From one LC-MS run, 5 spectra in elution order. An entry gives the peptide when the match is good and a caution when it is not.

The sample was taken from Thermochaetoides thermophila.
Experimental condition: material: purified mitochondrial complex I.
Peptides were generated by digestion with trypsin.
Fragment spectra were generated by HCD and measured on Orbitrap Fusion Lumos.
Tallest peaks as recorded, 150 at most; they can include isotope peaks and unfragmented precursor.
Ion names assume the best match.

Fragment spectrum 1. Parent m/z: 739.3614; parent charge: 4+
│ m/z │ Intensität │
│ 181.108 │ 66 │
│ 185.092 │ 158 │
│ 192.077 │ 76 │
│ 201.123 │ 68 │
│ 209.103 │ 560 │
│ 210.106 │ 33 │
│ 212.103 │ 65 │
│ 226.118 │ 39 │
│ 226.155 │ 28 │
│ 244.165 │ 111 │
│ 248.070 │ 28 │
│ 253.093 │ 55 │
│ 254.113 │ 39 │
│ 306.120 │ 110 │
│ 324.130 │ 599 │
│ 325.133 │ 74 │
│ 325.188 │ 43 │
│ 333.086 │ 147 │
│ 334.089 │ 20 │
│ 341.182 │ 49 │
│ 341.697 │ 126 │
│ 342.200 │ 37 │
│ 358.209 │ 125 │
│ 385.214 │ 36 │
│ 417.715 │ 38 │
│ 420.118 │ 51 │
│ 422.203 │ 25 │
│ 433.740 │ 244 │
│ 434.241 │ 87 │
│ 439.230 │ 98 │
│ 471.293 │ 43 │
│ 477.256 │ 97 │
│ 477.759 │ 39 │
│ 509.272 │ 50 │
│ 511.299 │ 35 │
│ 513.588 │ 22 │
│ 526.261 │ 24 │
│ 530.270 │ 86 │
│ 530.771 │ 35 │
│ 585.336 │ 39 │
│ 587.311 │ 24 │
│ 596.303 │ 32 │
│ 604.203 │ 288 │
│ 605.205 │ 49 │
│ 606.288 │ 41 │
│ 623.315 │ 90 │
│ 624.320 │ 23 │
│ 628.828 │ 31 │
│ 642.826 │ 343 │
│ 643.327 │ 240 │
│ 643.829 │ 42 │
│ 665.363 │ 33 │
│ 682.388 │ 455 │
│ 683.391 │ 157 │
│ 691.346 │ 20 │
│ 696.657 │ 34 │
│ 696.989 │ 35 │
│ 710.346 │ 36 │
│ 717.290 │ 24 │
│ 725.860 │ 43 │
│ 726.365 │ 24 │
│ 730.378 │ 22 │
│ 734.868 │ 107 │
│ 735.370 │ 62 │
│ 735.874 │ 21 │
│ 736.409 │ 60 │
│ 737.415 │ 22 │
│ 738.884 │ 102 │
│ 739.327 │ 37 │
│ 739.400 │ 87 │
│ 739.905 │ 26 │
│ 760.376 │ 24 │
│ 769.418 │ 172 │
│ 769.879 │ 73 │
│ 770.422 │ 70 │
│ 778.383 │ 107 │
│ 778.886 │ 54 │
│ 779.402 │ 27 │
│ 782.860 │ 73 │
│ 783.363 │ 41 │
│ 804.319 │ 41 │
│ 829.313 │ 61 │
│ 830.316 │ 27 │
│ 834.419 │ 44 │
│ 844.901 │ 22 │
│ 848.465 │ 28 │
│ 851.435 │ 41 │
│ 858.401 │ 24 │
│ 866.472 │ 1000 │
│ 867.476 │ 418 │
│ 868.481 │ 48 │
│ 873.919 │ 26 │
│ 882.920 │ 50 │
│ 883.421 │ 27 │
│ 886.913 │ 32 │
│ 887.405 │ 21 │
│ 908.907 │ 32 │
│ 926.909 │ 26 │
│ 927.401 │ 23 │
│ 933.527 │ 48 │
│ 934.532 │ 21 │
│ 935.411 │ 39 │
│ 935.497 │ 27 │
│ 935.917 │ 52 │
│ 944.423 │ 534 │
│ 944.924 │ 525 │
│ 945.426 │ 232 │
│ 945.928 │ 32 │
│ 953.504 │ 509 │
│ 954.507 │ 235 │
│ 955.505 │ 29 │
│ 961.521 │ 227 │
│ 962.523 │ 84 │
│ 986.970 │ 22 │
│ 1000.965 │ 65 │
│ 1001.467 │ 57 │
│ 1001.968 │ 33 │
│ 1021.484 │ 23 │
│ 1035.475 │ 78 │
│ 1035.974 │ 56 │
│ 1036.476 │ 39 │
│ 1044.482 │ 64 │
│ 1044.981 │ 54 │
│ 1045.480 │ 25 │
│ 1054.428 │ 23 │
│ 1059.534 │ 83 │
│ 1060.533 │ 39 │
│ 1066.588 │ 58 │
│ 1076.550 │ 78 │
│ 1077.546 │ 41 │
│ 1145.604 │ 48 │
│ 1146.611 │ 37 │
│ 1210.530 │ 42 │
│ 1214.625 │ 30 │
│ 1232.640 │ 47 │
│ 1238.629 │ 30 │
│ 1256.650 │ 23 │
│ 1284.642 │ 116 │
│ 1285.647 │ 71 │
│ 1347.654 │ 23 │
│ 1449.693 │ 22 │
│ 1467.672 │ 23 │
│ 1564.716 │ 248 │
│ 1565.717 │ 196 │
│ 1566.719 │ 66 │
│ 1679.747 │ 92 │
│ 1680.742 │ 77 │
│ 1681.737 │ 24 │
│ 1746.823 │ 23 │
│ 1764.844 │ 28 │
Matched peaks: y2 +PK = 244.165; y3 +N = 358.209; y4 +I = 471.293; y5 +N = 585.336; y6 +P = 682.388; y6++ = 341.697; y7 +S = 769.418; y7++ = 385.214; y8 +P = 866.472; y8++ = 433.740; y9 +S = 953.504; y9++ = 477.256; y10 +I = 1066.588; y12 +GD = 1238.629; b2 +AH = 209.103; b3 +D = 324.130; b8 = 834.419; b8++ = 417.715; b10 +PQ = 1059.534; b10++ = 530.270; b12 +PQ = 1284.642; b12++ = 642.826; b13++ +P = 691.346; b14++ +S = 734.868; b15++ +S = 778.383; b16++ +C(cam) = 858.401; b17++ +G = 886.913; b18++ +D = 944.423; b19++ +I = 1000.965; b20++ +S = 1044.482; b20+++ = 696.657; y2-H2O = 226.155; y3-NH3 = 341.182; y6-NH3 = 665.363; y8-H2O = 848.465; y9-H2O = 935.497; b3-H2O = 306.120; b14-H2O++ = 725.860; b18-H2O++ = 935.411; b18-NH3++ = 935.917; b20-H2O++ = 1035.475; a2 = 181.108; a12 = 1256.650; int(PS) = 185.092; int(TV) = 201.123; int(PN) = 212.103; int(PQ) = 226.118; int(SC(cam)) = 248.070; int(HD) = 253.093; int(PNI) = 325.188; int(C(cam)GD) = 333.086; int(SC(cam)GD) = 420.118; int(PNIN) = 439.230; int(PSPNI) = 509.272; int(PGTVR) = 511.299; int(PSSC(cam)GD) = 604.203; int(PSPNIN) = 623.315; b2 M+1 = 210.106; b3 M+1 = 325.133; int(C(cam)GD) M+1 = 334.089; y6++ M+1 = 342.200; y8++ M+1 = 434.241; y9++ M+1 = 477.759; b10++ M+1 = 530.771; int(PSSC(cam)GD) M+1 = 605.205; int(PSPNIN) M+1 = 624.320; b12++ M+1 = 643.327; b12++ M+2 = 643.829; y6 M+1 = 683.391; b20+++ M+1 = 696.989; b14-H2O++ M+1 = 726.365; b14++ M+1 = 735.370; b14++ M+2 = 735.874; y7 M+1 = 770.422; b15++ M+1 = 778.886; y8 M+1 = 867.476; y8 M+2 = 868.481; b18++ M+1 = 944.924; b18++ M+2 = 945.426; b18++ M+3 = 945.928; y9 M+1 = 954.507; y9 M+2 = 955.505; b19++ M+1 = 1001.467; b19++ M+2 = 1001.968; b20-H2O++ M+1 = 1035.974; b20-H2O++ M+2 = 1036.476; b20++ M+1 = 1044.981; b20++ M+2 = 1045.480; b10 M+1 = 1060.533; b12 M+1 = 1285.647
Hits:
#1 AHDPGTVRPQPQPSSC(cam)GDISPSPNINPK at M+1	0.99

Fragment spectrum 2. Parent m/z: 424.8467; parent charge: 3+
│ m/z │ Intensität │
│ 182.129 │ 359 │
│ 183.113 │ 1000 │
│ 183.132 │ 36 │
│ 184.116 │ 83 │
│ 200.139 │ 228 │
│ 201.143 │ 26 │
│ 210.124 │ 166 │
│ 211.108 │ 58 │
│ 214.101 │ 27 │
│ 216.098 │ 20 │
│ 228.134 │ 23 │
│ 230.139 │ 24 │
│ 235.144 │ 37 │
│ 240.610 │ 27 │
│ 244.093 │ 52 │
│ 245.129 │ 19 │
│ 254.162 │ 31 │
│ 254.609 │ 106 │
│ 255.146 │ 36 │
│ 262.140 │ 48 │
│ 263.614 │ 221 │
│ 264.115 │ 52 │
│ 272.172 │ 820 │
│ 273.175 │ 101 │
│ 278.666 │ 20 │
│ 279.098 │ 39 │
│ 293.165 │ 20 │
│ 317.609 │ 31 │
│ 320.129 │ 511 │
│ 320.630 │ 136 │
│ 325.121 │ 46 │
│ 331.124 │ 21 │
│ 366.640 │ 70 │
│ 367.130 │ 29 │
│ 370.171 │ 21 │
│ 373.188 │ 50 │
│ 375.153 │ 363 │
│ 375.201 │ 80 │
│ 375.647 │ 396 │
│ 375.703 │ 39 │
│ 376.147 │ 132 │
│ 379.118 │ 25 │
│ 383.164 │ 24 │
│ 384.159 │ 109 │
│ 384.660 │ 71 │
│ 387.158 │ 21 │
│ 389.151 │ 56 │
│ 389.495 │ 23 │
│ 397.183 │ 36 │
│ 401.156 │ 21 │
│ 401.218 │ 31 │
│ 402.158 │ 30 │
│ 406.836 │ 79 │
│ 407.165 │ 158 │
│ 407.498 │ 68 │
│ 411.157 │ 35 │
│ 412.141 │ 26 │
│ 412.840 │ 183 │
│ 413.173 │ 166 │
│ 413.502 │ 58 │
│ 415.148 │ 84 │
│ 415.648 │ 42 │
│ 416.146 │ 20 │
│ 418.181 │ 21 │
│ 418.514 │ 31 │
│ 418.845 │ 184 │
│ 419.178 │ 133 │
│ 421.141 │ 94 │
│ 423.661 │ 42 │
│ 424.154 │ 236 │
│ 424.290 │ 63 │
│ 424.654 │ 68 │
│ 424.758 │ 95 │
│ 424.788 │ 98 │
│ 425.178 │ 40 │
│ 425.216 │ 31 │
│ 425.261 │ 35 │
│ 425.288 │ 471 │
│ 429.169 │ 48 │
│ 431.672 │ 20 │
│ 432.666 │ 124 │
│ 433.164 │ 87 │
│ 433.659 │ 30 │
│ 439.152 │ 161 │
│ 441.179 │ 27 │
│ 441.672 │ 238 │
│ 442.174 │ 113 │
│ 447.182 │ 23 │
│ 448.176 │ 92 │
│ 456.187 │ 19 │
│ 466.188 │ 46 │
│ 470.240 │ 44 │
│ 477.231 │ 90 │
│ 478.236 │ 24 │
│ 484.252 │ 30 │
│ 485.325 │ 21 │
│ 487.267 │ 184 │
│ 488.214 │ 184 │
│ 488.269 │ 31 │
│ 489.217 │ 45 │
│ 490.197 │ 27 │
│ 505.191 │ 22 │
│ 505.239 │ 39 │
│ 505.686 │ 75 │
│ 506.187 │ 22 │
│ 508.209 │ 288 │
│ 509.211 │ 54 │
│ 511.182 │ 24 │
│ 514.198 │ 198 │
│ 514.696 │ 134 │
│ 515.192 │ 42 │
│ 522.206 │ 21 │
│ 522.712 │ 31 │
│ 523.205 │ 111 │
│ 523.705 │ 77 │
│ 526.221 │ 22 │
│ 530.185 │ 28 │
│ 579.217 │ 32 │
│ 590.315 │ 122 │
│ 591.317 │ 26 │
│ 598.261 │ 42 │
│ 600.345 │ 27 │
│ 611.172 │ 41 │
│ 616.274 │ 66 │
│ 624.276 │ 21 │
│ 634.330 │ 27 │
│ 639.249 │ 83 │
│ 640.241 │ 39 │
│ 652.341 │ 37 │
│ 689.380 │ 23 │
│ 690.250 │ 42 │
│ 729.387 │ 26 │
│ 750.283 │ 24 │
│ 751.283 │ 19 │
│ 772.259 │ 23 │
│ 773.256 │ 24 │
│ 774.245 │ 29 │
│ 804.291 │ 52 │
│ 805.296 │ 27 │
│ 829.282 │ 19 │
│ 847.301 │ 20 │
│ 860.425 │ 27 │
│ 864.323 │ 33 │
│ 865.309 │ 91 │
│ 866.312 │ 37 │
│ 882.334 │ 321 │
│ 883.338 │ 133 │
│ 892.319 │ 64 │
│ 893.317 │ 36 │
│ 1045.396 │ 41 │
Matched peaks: y2 +PR = 272.172; y3 +D(al) = 411.157; y4 +P = 508.209; y4++ = 254.609; y5 +M = 639.249; y5++ = 320.129; y6++ +Q = 384.159; y7 +D = 882.334; y7++ = 441.672; y8 +Y = 1045.396; y8++ = 523.205; b2 +QV = 228.134; y2-H2O = 254.162; y2-NH3 = 255.146; y4-H2O = 490.197; y6-NH3 = 750.283; y6-H2O++ = 375.153; y6-NH3++ = 375.647; y7-H2O = 864.323; y7-NH3 = 865.309; y7-H2O++ = 432.666; y8-H2O++ = 514.198; b2-H2O = 210.124; b2-NH3 = 211.108; b3-H2O = 373.188; b4-H2O = 488.214; b5-H2O = 616.274; a2 = 200.139; prec-H2O+++ = 418.845; int(DQ-CO) = 216.098; int(DQ) = 244.093; int(YD) = 279.098; a2 M+1 = 201.143; y2 M+1 = 273.175; y5++ M+1 = 320.630; y6-NH3++ M+1 = 376.147; y6++ M+1 = 384.660; prec-H2O+++ M+1 = 419.178; y7-H2O++ M+1 = 433.164; y7++ M+1 = 442.174; b4-H2O M+1 = 489.217; y4 M+1 = 509.211; y8-H2O++ M+1 = 514.696; y8++ M+1 = 523.705; y6-NH3 M+1 = 751.283; y7-NH3 M+1 = 866.312; y7 M+1 = 883.338
Hits:
#1 QVYDQMPDPR plus an aluminium ion in place of three protons (+23.958 Da), site not determined	0.90

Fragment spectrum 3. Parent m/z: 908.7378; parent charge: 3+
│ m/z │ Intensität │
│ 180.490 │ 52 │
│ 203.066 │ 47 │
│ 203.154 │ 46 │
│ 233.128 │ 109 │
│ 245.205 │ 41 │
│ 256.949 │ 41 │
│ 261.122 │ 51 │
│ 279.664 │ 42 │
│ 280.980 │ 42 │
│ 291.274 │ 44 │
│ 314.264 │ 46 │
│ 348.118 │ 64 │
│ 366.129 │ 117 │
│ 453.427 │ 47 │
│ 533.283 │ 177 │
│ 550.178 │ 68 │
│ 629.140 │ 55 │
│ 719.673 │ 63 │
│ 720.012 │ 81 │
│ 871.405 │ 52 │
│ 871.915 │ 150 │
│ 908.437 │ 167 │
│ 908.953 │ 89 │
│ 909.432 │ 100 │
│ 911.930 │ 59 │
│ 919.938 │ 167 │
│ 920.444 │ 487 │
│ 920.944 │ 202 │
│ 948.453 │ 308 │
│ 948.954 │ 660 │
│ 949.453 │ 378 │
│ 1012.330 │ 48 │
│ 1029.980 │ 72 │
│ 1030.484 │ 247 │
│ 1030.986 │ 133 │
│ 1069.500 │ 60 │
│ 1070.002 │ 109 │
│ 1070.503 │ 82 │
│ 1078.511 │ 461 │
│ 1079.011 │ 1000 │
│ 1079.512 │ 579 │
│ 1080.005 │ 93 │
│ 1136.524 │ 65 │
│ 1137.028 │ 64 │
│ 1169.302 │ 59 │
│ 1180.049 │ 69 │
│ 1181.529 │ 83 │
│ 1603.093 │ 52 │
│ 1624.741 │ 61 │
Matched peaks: y4 = 533.283; y18++ = 919.938; y19++ +G = 948.453; y20++ +Y = 1029.980; y21++ +P = 1078.511; b2 +SD = 203.066; b3 +Y = 366.129; y10-NH3 = 1181.529; y21-H2O++ = 1069.500; y21-NH3++ = 1070.002; b3-H2O = 348.118; b5-H2O = 550.178; y18++ M+1 = 920.444; y18++ M+2 = 920.944; y19++ M+1 = 948.954; y19++ M+2 = 949.453; y20++ M+1 = 1030.484; y20++ M+2 = 1030.986; y21-NH3++ M+1 = 1070.503; y21++ M+1 = 1079.011; y21++ M+2 = 1079.512; y21++ M+3 = 1080.005
Hits:
#1 SDYSDPYGPGGAASTVGSSYRDNPFR at M+1	0.90

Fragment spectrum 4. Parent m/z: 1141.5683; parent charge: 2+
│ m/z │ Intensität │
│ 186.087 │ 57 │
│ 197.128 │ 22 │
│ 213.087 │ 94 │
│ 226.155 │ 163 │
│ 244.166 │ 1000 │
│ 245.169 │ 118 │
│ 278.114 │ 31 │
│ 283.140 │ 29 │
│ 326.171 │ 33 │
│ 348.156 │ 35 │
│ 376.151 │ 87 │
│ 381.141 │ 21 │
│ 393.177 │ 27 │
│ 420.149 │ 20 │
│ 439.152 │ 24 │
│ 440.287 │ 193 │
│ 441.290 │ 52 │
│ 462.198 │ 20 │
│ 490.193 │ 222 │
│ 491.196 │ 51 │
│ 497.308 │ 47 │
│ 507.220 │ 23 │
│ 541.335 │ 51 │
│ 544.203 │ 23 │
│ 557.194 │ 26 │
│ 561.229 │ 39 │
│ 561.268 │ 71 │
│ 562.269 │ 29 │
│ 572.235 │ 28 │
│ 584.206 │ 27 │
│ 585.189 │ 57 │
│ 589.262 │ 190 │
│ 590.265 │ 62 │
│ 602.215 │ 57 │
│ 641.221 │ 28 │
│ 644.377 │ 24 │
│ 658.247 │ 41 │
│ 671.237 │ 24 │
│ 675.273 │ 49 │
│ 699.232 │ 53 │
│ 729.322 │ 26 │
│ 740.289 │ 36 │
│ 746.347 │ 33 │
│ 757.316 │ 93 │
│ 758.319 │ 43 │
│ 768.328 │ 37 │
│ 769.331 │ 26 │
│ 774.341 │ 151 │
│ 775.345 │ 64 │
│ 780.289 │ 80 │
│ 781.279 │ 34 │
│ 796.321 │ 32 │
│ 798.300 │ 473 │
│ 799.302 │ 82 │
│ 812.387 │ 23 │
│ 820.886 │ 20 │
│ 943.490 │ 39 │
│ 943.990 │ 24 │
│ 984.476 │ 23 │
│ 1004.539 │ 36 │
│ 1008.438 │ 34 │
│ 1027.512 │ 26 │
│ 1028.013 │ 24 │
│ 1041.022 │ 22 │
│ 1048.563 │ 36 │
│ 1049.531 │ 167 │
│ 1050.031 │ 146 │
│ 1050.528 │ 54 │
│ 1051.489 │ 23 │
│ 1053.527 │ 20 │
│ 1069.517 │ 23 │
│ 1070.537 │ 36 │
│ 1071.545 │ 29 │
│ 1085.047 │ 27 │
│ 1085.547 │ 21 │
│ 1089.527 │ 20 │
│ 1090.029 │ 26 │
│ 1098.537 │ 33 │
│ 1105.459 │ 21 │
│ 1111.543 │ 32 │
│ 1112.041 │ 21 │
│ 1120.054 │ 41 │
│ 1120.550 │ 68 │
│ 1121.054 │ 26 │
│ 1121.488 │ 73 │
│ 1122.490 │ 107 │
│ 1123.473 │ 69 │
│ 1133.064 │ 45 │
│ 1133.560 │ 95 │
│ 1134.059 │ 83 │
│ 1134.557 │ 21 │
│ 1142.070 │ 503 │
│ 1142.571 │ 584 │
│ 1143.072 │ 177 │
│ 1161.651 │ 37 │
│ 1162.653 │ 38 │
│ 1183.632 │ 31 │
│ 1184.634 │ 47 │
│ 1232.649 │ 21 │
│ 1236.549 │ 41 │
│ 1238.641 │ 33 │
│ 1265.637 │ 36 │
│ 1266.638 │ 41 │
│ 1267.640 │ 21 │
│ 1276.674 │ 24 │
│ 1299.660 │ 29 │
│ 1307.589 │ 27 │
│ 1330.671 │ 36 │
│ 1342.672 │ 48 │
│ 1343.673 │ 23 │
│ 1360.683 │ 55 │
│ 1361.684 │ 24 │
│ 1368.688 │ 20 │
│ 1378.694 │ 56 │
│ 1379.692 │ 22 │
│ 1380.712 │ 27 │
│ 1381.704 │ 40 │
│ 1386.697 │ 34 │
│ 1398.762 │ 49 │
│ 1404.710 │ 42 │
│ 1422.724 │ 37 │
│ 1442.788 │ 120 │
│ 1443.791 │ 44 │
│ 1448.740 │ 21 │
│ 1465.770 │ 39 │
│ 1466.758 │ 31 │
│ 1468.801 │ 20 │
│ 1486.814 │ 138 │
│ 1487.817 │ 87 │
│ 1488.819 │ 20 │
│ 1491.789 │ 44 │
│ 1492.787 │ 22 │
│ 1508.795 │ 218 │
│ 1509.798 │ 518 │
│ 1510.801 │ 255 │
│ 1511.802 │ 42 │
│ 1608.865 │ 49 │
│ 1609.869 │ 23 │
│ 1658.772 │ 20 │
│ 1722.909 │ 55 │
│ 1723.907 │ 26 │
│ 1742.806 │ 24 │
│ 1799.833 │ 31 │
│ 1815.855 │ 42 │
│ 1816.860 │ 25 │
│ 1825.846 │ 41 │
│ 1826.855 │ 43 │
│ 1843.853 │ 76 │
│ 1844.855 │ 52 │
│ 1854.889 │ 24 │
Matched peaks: y2 +PK = 244.166; y4 +PV = 440.287; y5 +T = 541.335; y10 = 1048.563; y11 +I = 1161.651; y14 +PID(na) = 1508.795; b2 +NA = 186.087; b3 +P = 283.140; b5 +DY = 561.229; b6 +N = 675.273; b7 +V = 774.341; b9 +PI = 984.476; b10 +D(na) = 1121.488; y2-H2O = 226.155; b4-NH3 = 381.141; b5-NH3 = 544.203; b6-NH3 = 658.247; b7-NH3 = 757.316; a7 = 746.347; prec-NH3++ = 1133.064; int(PID(na)) = 348.156; int(PDY) = 376.151; int(PDYN) = 490.193; int(PDYNV) = 589.262; y2 M+1 = 245.169; y4 M+1 = 441.290; int(PDYN) M+1 = 491.196; int(PDYNV) M+1 = 590.265; b7-NH3 M+1 = 758.319; b7 M+1 = 775.345; prec-NH3++ M+1 = 1133.560; prec-NH3++ M+2 = 1134.059; prec-NH3++ M+3 = 1134.557; y11 M+1 = 1162.653
Hits:
#1 NAPDYNVPIDIATSTFTPVPK plus a sodium ion in place of a proton (+21.982 Da), site not determined	0.90

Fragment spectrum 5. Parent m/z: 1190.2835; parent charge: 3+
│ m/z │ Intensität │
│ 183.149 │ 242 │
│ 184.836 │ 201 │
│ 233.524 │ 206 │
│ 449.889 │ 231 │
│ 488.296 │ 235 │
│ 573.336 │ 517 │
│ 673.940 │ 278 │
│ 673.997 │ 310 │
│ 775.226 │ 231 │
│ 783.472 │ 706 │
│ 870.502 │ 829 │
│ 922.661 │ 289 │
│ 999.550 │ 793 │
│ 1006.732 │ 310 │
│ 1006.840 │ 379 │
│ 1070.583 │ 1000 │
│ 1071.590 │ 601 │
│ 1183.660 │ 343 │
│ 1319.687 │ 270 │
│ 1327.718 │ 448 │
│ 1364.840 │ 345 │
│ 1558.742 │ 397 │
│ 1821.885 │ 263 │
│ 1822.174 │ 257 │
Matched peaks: y5 = 573.336; y7 +PL = 783.472; y8 +S = 870.502; y9 +E = 999.550; y10 +A = 1070.583; y11 +I = 1183.660; y13 +GS = 1327.718; b15 = 1558.742; y10 M+1 = 1071.590
Hits:
#1 DIKPANIMISDSGTDPIIMDLGSIAESPLPITSR at M+1	0.60